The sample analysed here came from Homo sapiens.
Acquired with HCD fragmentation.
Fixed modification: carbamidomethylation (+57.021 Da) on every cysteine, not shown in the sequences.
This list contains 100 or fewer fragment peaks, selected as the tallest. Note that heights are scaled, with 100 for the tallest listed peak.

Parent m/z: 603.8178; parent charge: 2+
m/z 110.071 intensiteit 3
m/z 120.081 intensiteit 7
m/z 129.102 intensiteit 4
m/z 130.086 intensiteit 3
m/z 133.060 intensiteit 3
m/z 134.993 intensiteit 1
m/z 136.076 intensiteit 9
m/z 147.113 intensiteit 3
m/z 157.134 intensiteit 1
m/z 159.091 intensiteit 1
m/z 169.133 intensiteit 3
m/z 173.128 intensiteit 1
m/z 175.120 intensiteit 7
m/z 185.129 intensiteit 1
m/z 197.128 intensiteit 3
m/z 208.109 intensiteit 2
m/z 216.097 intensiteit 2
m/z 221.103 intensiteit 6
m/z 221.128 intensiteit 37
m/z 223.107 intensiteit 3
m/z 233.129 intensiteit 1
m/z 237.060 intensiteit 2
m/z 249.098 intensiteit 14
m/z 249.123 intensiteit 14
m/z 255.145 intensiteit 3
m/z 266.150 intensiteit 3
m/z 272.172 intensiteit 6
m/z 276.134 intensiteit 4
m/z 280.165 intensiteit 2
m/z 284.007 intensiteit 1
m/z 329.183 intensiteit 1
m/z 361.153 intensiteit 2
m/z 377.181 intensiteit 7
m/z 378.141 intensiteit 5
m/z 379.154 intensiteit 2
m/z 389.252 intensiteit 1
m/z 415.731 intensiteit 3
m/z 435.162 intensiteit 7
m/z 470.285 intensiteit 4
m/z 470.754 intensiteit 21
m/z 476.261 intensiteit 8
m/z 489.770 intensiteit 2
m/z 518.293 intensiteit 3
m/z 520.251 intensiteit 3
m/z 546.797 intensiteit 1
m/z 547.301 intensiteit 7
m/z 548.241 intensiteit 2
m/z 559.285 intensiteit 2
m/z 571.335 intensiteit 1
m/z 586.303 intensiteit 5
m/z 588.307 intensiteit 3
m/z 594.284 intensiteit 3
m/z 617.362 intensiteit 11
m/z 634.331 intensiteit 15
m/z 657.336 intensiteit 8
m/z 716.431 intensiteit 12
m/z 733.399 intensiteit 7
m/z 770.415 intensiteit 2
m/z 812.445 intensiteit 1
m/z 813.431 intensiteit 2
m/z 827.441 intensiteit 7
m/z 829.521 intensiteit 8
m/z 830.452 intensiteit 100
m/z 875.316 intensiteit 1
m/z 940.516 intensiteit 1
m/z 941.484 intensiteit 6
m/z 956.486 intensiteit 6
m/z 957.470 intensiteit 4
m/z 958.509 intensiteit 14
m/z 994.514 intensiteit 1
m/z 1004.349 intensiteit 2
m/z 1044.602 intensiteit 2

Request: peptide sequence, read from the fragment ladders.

From precursor m/z 603.8178 and charge 2+, the neutral mass comes to 1205.621 Da.

y ladder from the C-terminus, baseline water + proton = 19.018:
y1 175.120: +156.102 = R
y2 272.172: +97.052 = P
y4 476.261: +204.089 = a mass that would fit F + G
y5 547.301: +71.040 = A
y6 634.331: +87.030 = S
y7 733.399: +99.068 = V
y8 830.452: +97.053 = P
y9 958.509: +128.057 = Q
Intact peptide (MH+) less the final y ion: 248.12 = a mass that would fit F + T

b series (read from the N-terminus; start 1.007, a proton):
b2 249.123: +248.116 = a mass that would fit F + T
b3 377.181: +128.058 = Q

From these steps alone: {248.116}QPVSA{204.089}PR.

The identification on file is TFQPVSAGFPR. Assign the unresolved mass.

The gap of 248.116 is TF, calculated 248.116.
The gap of 204.089 is GF, calculated 204.090.
The peptide's calculated mass is 1205.619 Da.

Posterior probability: 99%
Fragment matches:
m/z 175.12: y1+
m/z 272.17: y2+
m/z 476.26: y4+
m/z 547.30: y5+
m/z 634.33: y6+
m/z 733.40: y7+
m/z 830.45: y8+
m/z 415.73: y8++
m/z 958.51: y9+
m/z 249.12: b2+
m/z 377.18: b3+
m/z 255.15: y2-NH3+
m/z 812.45: y8-H2O+
m/z 813.43: y8-NH3+
m/z 941.48: y9-NH3+
m/z 470.75: y9-H2O++
m/z 221.13: a2+
m/z 169.13: internal PV-CO
m/z 197.13: internal PV
m/z 216.10: internal SAG
m/z 276.13: internal FQ
m/z 559.29: internal PVSAGF
m/z 120.08: imm(F)